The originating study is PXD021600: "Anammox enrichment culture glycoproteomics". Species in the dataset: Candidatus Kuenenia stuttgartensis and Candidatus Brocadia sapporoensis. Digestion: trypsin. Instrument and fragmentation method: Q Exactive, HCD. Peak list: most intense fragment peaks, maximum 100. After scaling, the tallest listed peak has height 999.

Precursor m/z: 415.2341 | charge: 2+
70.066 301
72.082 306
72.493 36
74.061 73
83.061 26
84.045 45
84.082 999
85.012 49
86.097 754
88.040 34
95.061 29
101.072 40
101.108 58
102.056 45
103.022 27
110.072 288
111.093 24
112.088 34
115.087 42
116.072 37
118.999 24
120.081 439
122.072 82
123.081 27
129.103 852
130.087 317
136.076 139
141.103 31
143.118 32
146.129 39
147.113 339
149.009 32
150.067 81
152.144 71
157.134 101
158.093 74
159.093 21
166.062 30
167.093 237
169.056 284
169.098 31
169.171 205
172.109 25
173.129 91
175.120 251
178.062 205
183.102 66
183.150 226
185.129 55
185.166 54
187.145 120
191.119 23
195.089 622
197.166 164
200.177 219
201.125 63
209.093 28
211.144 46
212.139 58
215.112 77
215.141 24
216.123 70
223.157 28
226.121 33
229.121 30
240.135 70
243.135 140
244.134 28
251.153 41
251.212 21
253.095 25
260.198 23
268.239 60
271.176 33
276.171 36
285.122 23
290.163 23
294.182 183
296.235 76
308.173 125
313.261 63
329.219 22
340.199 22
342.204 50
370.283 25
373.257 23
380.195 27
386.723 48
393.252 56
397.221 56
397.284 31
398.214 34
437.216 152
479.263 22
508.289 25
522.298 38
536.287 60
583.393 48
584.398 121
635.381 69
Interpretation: GHIEVFK [0.99]
Precursor error: +5.1 ppm; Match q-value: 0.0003; Measured neutral mass: 828.454 Da; Residues whose order the peaks leave open: none
Identified fragments:
y1 147.113
y2 294.182
y3 393.252
y4 522.298
y5 635.381
y6++ 386.723
b2 195.089
b3 308.173
b4 437.216
b5 536.287
y1-H2O 129.103
y1-NH3 130.087
y2-H2O 276.171
b3-H2O 290.163
a2 167.093
a5 508.289
int IEV 342.204
int HIE 380.195
int HIEV 479.263
imm V 72.082
imm E-H2O 84.045
imm K-NH3 84.082
imm L/I 86.097
imm K 101.108
imm E 102.056
imm H 110.072
imm F 120.081